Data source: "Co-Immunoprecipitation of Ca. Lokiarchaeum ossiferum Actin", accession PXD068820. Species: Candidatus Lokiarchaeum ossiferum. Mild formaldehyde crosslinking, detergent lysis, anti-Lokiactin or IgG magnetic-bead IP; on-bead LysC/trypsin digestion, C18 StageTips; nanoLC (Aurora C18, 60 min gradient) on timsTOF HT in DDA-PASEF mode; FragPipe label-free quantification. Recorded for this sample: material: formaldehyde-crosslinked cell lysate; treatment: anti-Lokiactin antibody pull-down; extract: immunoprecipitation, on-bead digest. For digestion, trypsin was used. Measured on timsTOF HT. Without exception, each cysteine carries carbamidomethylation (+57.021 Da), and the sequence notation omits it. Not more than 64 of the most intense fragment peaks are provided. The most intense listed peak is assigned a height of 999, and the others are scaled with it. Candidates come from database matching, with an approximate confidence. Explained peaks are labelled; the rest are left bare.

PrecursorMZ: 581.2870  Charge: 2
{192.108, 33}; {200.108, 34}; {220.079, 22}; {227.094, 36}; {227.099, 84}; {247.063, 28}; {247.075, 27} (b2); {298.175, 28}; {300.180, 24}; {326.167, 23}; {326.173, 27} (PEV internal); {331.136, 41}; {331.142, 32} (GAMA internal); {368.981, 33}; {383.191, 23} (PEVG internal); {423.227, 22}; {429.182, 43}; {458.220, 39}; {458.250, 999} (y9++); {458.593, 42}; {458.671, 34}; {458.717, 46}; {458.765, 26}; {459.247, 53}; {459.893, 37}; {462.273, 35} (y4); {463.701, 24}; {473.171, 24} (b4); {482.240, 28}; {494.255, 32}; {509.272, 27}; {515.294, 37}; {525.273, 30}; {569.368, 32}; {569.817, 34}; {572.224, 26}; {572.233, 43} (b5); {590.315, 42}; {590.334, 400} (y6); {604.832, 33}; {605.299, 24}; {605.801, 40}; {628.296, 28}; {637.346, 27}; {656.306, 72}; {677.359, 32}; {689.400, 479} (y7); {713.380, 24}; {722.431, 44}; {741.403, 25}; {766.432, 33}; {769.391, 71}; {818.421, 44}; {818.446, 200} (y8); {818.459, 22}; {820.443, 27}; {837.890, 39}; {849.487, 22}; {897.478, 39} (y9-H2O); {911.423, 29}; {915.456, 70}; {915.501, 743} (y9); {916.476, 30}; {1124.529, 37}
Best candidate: DMPEVGAMALK
Reliability: 0.99
Modifications: none
Monoisotopic mass: 1160.5570 Da
Mass error: +2.1 ppm
Bond coverage: 5 of 10
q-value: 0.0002
Protein's organism: Candidatus Lokiarchaeum
Precursor neutral mass: 1160.559 Da
Order not fixed by the main ion series: D1-M2, G6-A7, M8-K11